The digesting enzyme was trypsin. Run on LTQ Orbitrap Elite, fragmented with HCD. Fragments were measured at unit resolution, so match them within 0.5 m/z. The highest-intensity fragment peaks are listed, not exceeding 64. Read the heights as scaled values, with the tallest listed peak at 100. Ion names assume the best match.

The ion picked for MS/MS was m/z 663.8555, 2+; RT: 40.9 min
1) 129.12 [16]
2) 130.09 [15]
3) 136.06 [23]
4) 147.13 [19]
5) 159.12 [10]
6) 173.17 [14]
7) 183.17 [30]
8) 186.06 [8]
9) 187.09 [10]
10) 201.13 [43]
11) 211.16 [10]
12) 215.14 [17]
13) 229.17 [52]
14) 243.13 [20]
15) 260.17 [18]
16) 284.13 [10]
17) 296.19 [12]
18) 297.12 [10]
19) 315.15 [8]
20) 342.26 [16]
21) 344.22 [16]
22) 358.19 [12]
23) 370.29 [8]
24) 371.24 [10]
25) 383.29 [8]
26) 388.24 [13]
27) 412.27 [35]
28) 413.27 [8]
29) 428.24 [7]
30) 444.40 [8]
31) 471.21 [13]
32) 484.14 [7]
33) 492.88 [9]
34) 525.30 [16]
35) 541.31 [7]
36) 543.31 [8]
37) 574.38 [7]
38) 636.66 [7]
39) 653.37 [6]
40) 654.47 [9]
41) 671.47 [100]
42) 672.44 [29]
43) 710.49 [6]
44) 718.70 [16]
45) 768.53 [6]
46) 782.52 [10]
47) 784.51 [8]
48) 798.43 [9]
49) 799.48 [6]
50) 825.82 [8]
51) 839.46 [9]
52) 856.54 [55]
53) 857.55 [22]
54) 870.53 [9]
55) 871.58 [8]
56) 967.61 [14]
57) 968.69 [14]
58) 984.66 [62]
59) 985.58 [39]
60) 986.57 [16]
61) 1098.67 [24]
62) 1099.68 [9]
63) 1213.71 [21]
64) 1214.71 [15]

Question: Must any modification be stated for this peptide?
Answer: No.

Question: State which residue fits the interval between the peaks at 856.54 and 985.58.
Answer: The gap amounts to 129.04; the matching residue is glutamate (E) at residue mass 129.04.

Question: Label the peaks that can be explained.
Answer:
y(1)	147.13
y(2)	260.17
y(3)	388.24
y(4)	574.38
y(5)	671.47
y(7)	856.54
y(8)	985.58
y(9)	1098.67
y(10)	1213.71
b(2)	229.17
b(3)	342.26
b(4)	471.21
y(1)-H2O	129.12
y(3)-H2O	370.29
y(3)-NH3	371.24
y(5)-H2O	653.37
y(5)-NH3	654.47
y(6)-NH3	782.52
y(7)-NH3	839.46
y(8)-H2O	967.61
b(2)-H2O	211.16
a(2)	201.13
W immonium	159.12
y(5) isotope	672.44
y(7) isotope	857.55
y(8) isotope	986.57
y(9) isotope	1099.68
y(10) isotope	1214.71

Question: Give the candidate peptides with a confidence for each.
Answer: IDLEGQPWQLK
Confidence: very high
Other candidates: nothing close